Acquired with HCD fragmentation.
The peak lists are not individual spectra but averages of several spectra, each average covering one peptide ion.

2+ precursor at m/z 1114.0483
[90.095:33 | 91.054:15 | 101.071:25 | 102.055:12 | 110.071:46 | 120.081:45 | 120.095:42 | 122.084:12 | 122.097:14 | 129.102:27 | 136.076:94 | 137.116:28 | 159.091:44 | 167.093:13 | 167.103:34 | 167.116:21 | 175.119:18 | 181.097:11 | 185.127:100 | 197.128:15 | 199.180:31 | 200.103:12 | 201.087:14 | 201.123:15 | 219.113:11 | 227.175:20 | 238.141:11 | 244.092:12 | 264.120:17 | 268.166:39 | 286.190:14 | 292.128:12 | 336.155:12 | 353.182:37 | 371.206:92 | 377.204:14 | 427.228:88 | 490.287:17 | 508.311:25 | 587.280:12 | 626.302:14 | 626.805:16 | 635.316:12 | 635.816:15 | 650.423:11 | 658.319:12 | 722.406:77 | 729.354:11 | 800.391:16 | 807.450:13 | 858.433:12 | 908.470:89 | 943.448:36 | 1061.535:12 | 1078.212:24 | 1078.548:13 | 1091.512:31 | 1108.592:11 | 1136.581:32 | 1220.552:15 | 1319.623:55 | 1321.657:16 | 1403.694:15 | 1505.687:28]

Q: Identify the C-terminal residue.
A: R = arginine.

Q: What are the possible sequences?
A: LLDR[Label:13C(6)15N(4)]VDADVEYQAAASEWR[Label:13C(6)15N(4)]
Probability: 0.99
Could also be: nothing close

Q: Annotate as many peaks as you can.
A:
y1 +R[Label:13C(6)15N(4)]	185.13
y2 +W	371.21
y4 +SE	587.28
y5 +A	658.32
y6 +A	729.35
y7 +A	800.39
y9 +YQ	1091.51
y10 +E	1220.55
y11 +V	1319.62
y13 +AD	1505.69
y16(2+) +R[Label:13C(6)15N(4)]VD	943.45
b2 +LL	227.18
b4 +DR[Label:13C(6)15N(4)]	508.31
b6 +VD	722.41
b8 +AD	908.47
b10 +VE	1136.58
y1-18	167.12
a2	199.18
a10	1108.59
int(QA)	200.10
int(YQ)	292.13
imm(Q)	101.07
imm(E)	102.06
imm(Y)	136.08
imm(W)	159.09